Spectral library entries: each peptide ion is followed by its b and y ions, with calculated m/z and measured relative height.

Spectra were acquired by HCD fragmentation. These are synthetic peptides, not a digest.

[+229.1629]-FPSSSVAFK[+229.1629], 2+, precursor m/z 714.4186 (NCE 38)
- (376.276,35) [y1]
- (377.239,100) [b1]
- (474.291,3) [b2]
- (523.344,31) [y2]
- (526.303,3) [y8^2]
- (561.323,4) [b3]
- (594.381,34) [y3]
- (648.355,6) [b4]
- (693.450,8) [y4]
- (735.387,9) [b5]
- (780.482,7) [y5]
- (834.456,7) [b6]
- (867.514,6) [y6]
- (905.493,8) [b7]
- (954.546,6) [y7]
- (1051.599,45) [y8]

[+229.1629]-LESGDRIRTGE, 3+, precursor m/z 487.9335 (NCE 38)
- (148.060,27) [y1]
- (205.082,24) [y2]
- (306.130,8) [y3]
- (343.254,54) [b1]
- (366.212,96) [y6^2]
- (444.243,38) [b6^2]
- (462.231,32) [y4]
- (472.297,100) [b2]
- (495.752,95) [y9^2]
- (559.329,26) [b3]
- (560.273,15) [y10^2]
- (575.315,54) [y5]
- (616.350,25) [b4]
- (731.377,44) [b5]

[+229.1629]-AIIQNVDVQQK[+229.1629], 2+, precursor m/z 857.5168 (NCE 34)
- (301.207,92) [b1]
- (376.276,40) [y1]
- (414.291,100) [b2]
- (504.334,33) [y2]
- (527.375,48) [b3]
- (632.393,26) [y3]
- (655.434,25) [b4]
- (731.461,39) [y4]
- (769.477,20) [b5]
- (846.488,20) [y5]
- (868.545,12) [b6]
- (945.557,7) [y6]
- (983.572,26) [b7]
- (1059.600,10) [y7]
- (1082.641,7) [b8]
- (1187.658,9) [y8]
- (1210.699,3) [b9]
- (1300.742,5) [y9]
- (1413.826,2) [y10]

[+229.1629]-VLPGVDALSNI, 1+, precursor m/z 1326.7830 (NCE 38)
- (329.239,100) [b1]
- (442.323,73) [b2]
- (539.375,2) [b3]
- (596.397,13) [b4]
- (695.465,5) [b5]
- (810.492,22) [b6]
- (881.529,8) [b7]
- (885.468,2) [y9]
- (994.613,3) [b8]

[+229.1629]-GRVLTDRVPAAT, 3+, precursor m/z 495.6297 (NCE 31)
- (120.066,75) [y1]
- (191.103,25) [y2]
- (222.150,50) [b2^2]
- (436.264,100) [b6^2]
- (614.362,25) [y6]

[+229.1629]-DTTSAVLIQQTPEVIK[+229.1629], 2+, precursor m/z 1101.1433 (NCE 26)
- (345.197,13) [b1]
- (376.276,58) [y1]
- (489.360,23) [y2]
- (547.292,11) [b3]
- (588.428,7) [y3]
- (634.325,5) [b4]
- (705.362,31) [b5]
- (804.430,67) [b6]
- (814.524,91) [y5]
- (915.571,43) [y6]
- (917.514,69) [b7]
- (1030.598,100) [b8]
- (1043.630,35) [y7]
- (1158.657,44) [b9]
- (1171.688,81) [y8]
- (1284.772,46) [y9]
- (1286.715,38) [b10]
- (1387.763,64) [b11]
- (1397.857,51) [y10]
- (1496.925,20) [y11]
- (1567.962,5) [y12]
- (1613.858,5) [b13]
- (1654.994,7) [y13]
- (1712.927,15) [b14]
- (1826.011,26) [b15]
- (1857.089,12) [y15]

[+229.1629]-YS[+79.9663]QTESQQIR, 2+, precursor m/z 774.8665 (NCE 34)
- (175.119,100) [y1]
- (288.203,13) [y2]
- (393.234,89) [b1]
- (416.262,16) [y3]
- (544.320,13) [y4]
- (560.232,13) [b2]
- (631.352,96) [y5]
- (760.395,33) [y6]
- (789.338,7) [b4]
- (861.442,47) [y7]
- (918.381,13) [b5]
- (989.501,75) [y8]
- (1133.471,7) [b7]
- (1156.499,7) [y9]
- (1261.530,7) [b8]

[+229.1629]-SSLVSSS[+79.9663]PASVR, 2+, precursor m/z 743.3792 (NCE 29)
- (175.119,27) [y1]
- (274.187,9) [y2]
- (317.202,8) [b1]
- (361.219,9) [y3]
- (404.234,7) [b2]
- (517.318,15) [b3]
- (529.309,100) [y5]
- (616.387,21) [b4]
- (790.451,3) [b6]
- (1311.640,3) [b11]

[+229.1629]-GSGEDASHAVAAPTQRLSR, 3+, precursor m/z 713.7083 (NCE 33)
- (175.119,70) [y1]
- (262.151,4) [y2]
- (287.192,6) [b1]
- (374.224,4) [b2]
- (375.235,11) [y3]
- (429.251,4) [y7^2]
- (485.725,57) [b8^2]
- (521.244,63) [b9^2]
- (549.823,4) [y10^2]
- (560.288,9) [b4]
- (570.778,18) [b10^2]
- (606.296,16) [b11^2]
- (641.815,8) [b12^2]
- (675.315,54) [b5]
- (732.905,22) [y14^2]
- (746.352,30) [b6]
- (833.384,100) [b7]
- (857.495,19) [y7]
- (883.451,6) [y17^2]
- (928.532,11) [y8]
- (983.003,12) [b18^2]
- (999.569,10) [y9]
- (1098.638,11) [y10]
- (1140.548,6) [b10]
- (1169.675,6) [y11]

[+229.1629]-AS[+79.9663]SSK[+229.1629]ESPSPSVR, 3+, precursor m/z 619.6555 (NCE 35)
- (175.119,100) [y1]
- (274.187,7) [y2]
- (301.207,20) [b1]
- (458.272,18) [y4]
- (468.206,10) [b2]
- (500.267,10) [b5^2]
- (564.789,19) [b6^2]
- (642.357,36) [y6]
- (651.864,32) [y10^2]
- (695.380,62) [y11^2]
- (700.347,15) [b9^2]
- (729.389,36) [y7]
- (841.924,7) [b12^2]
- (858.432,12) [y8]

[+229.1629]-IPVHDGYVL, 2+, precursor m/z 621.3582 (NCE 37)
- (231.170,4) [y2]
- (338.721,22) [b4^2]
- (343.254,16) [b1]
- (396.234,53) [b5^2]
- (424.745,100) [b6^2]
- (440.307,4) [b2]
- (506.277,21) [b7^2]
- (539.375,40) [b3]
- (555.811,3) [b8^2]
- (676.434,5) [b4]
- (703.341,1) [y6]
- (791.461,2) [b5]
- (848.483,3) [b6]
- (1011.546,1) [b7]

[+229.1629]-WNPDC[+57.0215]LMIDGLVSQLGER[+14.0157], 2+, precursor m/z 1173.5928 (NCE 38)
- (189.135,29) [y1]
- (375.199,5) [y3]
- (416.250,46) [b1]
- (488.283,7) [y4]
- (530.292,57) [b2]
- (703.373,9) [y6]
- (742.372,23) [b4]
- (802.442,7) [y7]
- (902.403,15) [b5]
- (972.547,100) [y9]
- (1015.487,18) [b6]
- (1087.574,19) [y10]
- (1146.527,21) [b7]
- (1200.658,8) [y11]
- (1259.611,6) [b8]
- (1331.699,11) [y12]
- (1374.638,16) [b9]
- (1444.783,7) [y13]
- (1544.744,6) [b11]
- (1604.813,18) [y14]
- (1816.893,21) [y16]
- (1930.936,5) [y17]

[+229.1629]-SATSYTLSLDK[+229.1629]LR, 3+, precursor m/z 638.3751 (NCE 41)
- (175.119,93) [y1]
- (288.203,12) [y2]
- (317.202,40) [b1]
- (323.234,80) [y3^2]
- (380.748,6) [y4^2]
- (388.239,34) [b2]
- (437.290,5) [y5^2]
- (480.806,6) [y6^2]
- (489.287,34) [b3]
- (537.348,6) [y7^2]
- (576.319,100) [b4]
- (587.871,9) [y8^2]
- (645.461,39) [y3]
- (669.403,5) [y9^2]
- (712.919,8) [y10^2]
- (739.382,58) [b5]
- (760.488,14) [y4]
- (763.443,8) [y11^2]
- (798.962,6) [y12^2]
- (813.461,8) [b11^2]
- (840.430,49) [b6]
- (870.003,17) [b12^2]
- (873.572,17) [y5]
- (953.514,12) [b7]
- (960.604,40) [y6]
- (1040.546,8) [b8]
- (1073.688,22) [y7]
- (1174.736,22) [y8]
- (1268.657,16) [b10]
- (1337.799,7) [y9]
- (1424.831,9) [y10]
- (1525.879,3) [y11]

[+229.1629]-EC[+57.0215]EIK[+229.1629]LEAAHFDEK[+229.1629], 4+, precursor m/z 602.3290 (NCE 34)
- (359.213,3) [b1]
- (376.276,19) [y1]
- (384.210,4) [y4^2]
- (452.740,27) [y5^2]
- (488.258,3) [y6^2]
- (505.318,33) [y2]
- (519.243,1) [b2]
- (523.777,6) [y7^2]
- (547.301,30) [b10^3]
- (559.818,22) [b5^2]
- (587.010,9) [y11^3]
- (596.324,11) [b11^3]
- (616.360,12) [b6^2]
- (620.345,60) [y3]
- (634.666,22) [b12^3]
- (644.840,1) [y9^2]
- (648.286,5) [b3]
- (677.680,4) [b13^3]
- (680.881,27) [b7^2]
- (683.368,2) [y13^3]
- (716.400,46) [b8^2]
- (751.918,100) [b9^2]
- (761.370,1) [b4]
- (767.414,42) [y4]
- (820.448,8) [b10^2]
- (904.473,3) [y5]
- (1046.547,1) [y7]